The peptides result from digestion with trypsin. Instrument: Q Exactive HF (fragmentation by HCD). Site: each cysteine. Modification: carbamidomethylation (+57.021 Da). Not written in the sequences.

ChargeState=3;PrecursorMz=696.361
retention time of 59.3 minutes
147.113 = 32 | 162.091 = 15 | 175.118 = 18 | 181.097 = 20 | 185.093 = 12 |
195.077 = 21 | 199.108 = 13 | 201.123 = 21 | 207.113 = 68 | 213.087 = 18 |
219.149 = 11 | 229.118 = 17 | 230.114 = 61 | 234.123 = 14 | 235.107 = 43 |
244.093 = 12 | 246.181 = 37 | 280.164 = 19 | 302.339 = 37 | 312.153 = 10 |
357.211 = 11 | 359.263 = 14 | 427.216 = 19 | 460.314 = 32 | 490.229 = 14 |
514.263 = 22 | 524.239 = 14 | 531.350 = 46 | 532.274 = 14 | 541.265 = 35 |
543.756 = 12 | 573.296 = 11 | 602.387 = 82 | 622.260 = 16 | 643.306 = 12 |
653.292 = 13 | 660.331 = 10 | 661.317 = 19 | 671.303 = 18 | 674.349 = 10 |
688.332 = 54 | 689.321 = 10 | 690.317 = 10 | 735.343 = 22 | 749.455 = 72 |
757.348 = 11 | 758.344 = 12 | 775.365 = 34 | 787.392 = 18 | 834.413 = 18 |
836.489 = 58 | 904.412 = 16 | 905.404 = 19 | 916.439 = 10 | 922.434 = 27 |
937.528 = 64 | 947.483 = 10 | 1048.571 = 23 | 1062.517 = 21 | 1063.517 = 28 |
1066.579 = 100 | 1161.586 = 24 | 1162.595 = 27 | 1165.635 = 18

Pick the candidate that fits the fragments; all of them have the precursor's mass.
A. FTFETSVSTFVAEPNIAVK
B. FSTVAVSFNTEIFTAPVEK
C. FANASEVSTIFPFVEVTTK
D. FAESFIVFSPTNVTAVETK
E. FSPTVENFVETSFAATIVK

E fits best.

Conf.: near certain
Labelled peaks:
- y1 +K, 147.113
- y2 +V, 246.181
- y3 +I, 359.263
- y4 +T, 460.314
- y5 +A, 531.350
- y6 +A, 602.387
- y7 +F, 749.455
- y8 +S, 836.489
- y9 +T, 937.528
- y10 +E, 1066.579
- y11 +V, 1165.635
- b2 +FS, 235.107
- b5 +PTV, 532.274
- b6 +E, 661.317
- b7 +N, 775.365
- b8 +F, 922.434
- y10-18, 1048.571
- b5-18, 514.263
- b6-18, 643.306
- b7-18, 757.348
- b7-17, 758.344
- b8-18, 904.412
- b8-17, 905.404
- a2, 207.113
- int. PT-18, 181.097
- int. SP, 185.093
- int. PT, 199.108
- int. TV, 201.123
- int. VE, 229.118
- int. EN, 244.093
- int. AATI, 357.211
- int. PTVE, 427.216
- int. VENF, 490.229
- int. PTVEN, 541.265
- int. PTVENF, 688.332